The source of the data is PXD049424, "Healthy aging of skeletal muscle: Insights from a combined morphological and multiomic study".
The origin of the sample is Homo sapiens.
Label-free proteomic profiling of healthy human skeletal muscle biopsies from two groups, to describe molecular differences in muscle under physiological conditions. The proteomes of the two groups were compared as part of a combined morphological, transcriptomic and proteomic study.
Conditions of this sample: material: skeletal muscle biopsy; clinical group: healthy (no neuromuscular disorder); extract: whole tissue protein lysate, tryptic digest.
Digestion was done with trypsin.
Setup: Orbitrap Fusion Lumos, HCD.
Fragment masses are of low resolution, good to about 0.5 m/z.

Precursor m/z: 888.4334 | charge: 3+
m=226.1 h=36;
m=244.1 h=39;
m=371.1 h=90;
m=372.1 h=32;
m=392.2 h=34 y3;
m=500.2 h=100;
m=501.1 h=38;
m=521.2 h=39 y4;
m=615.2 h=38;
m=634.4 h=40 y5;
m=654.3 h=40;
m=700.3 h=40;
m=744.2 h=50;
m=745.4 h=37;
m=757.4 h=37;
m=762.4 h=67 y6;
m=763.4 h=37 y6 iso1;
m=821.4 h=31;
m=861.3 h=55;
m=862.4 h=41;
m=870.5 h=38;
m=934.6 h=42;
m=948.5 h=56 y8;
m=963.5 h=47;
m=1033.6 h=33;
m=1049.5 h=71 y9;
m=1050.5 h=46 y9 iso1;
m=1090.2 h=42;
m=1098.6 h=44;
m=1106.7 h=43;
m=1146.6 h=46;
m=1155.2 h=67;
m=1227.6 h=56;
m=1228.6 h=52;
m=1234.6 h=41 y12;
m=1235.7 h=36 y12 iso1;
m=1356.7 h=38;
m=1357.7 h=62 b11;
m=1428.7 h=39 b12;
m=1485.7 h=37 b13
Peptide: ELEEISERLEEAGGATSVQIEMNK at M+1 [90%]
Monoisotopic mass: 2661.2803 Da
Observed mass: 2662.278 Da (M+1 peak)
Residues the ladder does not order: E1-E11, G14-A15, S17-V18, M22-K24